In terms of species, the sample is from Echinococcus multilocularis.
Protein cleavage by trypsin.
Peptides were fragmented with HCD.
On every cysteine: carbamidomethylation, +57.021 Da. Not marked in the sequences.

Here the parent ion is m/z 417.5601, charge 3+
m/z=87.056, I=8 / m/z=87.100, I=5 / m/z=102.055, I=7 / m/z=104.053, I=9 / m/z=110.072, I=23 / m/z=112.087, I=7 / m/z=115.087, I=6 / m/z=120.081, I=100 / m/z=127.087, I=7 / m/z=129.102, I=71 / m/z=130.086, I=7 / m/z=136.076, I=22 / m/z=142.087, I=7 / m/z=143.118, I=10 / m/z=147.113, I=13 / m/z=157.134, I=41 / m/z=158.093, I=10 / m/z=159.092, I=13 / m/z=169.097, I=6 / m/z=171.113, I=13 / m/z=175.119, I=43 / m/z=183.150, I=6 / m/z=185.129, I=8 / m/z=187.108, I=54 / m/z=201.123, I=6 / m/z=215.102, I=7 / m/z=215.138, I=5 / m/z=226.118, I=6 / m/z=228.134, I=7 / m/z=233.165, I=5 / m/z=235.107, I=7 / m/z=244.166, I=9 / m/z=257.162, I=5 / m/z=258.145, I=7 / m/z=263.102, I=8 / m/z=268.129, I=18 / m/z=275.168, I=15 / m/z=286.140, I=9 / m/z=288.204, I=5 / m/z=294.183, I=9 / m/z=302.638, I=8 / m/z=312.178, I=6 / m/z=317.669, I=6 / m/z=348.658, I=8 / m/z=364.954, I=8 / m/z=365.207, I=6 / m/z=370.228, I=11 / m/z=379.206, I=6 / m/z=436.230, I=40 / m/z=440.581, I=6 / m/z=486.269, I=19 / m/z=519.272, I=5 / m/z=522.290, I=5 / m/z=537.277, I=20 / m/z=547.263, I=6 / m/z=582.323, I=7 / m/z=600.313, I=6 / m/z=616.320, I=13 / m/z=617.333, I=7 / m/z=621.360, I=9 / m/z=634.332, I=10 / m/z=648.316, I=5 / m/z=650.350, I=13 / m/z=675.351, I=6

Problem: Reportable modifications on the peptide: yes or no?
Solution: The answer is no.

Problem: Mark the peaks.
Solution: 175.119: y1 +R, 379.206: y3 +GF, 436.230: y4 +G, 537.277: y5 +T, 634.332: y6 +P, 317.669: y6(2+), 158.093: y1-NH3, 519.272: y5-H2O, 616.320: y6-H2O, 486.269: b4-NH3, 600.313: b5-NH3, 87.056: N immonium, 112.087: R-NH3 immonium, 120.081: F immonium

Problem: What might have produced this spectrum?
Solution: FKLNNPTGGFR (very strong, 98%)

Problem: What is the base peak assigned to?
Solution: The ion at m/z 120.081 is F immonium, corresponding to the immonium ion of phenylalanine.